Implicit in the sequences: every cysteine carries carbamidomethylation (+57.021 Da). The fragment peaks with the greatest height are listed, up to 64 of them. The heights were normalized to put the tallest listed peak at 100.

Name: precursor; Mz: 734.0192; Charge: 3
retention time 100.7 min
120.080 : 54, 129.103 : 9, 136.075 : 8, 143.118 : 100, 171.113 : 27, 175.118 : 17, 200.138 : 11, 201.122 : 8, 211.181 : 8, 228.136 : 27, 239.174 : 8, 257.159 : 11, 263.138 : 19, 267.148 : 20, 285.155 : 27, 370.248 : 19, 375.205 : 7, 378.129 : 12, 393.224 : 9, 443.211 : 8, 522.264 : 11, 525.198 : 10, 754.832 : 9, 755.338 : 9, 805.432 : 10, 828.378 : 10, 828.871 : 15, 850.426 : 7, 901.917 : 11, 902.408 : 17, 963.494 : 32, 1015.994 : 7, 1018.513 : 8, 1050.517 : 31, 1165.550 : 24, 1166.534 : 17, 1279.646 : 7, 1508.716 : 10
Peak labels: 175.118 is y(1) +R, 393.224 is y(3) +AF, 522.264 is y(4) +E, 963.494 is y(8), 1050.517 is y(9) +S, 1165.550 is y(10) +D, 754.832 is y(13)^2+ +DDL, 828.378 is y(14)^2+ +F, 901.917 is y(15)^2+ +F, 171.113 is b(2) +GI, 228.136 is b(3) +G, 285.155 is b(4) +G, 267.148 is b(4)-H2O, 143.118 is a(2), 200.138 is a(3), 257.159 is a(4), 375.205 is int GGIF, 378.129 is int FDD, 525.198 is int FFDD, 120.080 is immonium F, 755.338 is y(13)^2+ M+1
Putative peptide: GIGGIFFDDLDSPSKEEAFR
Certainty: very strong, 99%
Close rivals: nothing close
Elemental formula: C99H146N24O33
Monoisotopic mass: 2199.0484 Da
Mass error: -5.7 ppm
Matched intensity: 72%
Taxon: Rattus norvegicus
Order not fixed by the main ion series: G1-I2, D8-L10, P13-E16, A18-F19

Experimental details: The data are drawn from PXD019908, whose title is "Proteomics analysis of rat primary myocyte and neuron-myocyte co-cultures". The origin of the sample is Rattus norvegicus. The protease here was trypsin. Acquired on Q Exactive.